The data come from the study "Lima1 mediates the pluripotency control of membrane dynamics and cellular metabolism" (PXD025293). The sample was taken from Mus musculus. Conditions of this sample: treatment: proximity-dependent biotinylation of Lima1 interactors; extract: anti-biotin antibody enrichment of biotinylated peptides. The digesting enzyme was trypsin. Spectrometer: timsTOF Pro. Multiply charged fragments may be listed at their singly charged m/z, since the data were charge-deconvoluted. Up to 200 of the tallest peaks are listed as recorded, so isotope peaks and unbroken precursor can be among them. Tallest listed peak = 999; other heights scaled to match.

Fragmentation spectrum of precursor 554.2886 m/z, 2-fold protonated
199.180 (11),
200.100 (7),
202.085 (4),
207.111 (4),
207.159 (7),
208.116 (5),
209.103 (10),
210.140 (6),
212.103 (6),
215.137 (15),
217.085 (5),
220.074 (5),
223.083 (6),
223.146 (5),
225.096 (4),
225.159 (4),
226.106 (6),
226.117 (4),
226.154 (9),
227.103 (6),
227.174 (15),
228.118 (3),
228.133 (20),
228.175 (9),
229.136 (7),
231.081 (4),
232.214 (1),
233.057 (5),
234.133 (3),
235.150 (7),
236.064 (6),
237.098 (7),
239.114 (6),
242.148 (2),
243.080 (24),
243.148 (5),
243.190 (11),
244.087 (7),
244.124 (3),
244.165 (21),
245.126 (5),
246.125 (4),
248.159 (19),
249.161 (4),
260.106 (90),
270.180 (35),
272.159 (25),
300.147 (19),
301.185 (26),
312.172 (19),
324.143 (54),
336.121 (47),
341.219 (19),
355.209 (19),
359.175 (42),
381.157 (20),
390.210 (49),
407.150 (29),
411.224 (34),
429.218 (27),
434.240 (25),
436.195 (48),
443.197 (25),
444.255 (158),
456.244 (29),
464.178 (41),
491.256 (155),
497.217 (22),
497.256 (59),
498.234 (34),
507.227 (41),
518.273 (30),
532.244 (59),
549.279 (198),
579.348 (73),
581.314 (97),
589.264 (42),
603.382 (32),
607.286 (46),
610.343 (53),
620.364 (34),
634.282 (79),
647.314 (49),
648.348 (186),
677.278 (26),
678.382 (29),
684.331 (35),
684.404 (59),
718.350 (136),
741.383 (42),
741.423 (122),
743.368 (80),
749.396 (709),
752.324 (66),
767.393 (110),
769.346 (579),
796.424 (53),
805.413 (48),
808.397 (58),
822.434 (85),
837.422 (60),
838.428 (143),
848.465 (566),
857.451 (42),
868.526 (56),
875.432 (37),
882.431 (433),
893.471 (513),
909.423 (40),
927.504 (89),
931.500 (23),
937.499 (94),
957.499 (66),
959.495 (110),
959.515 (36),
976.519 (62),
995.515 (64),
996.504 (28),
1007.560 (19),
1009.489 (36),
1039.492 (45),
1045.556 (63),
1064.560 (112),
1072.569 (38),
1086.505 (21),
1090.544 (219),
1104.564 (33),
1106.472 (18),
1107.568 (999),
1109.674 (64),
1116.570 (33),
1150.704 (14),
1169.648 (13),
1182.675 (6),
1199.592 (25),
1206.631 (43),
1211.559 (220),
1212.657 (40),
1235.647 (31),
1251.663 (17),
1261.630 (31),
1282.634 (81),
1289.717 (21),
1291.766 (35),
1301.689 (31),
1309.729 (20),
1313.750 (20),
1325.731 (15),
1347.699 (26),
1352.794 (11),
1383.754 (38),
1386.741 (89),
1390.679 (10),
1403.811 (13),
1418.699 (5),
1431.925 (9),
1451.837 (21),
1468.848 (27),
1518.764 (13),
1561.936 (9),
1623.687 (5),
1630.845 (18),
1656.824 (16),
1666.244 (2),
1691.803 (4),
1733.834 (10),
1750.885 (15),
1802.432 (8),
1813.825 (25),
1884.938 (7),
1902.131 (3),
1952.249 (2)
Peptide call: MQVTVLTC(+57.02)R - almost certain
Calculated monoisotopic mass: 1106.5576 Da
Matched intensity: 31%
Bond coverage: 6 of 8
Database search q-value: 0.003
Protein: Proteasome assembly chaperone 1 (Psmg1, Q9JK23)
Protein positions: 163-171
Protein's organism: Mus musculus
Cleavage: one end was not made by the enzyme
Residues whose order the peaks leave open: T7-R9
Marked peaks: [(436.195, "y3"), (549.279, "y4"), (648.348, "y5"), (749.396, "y6"), (848.465, "y7"), (976.519, "y8"), (260.106, "b2"), (359.175, "b3"), (959.495, "y8-NH3"), (243.080, "b2-NH3"), (443.197, "b4-NH3"), (1107.568, "prec")]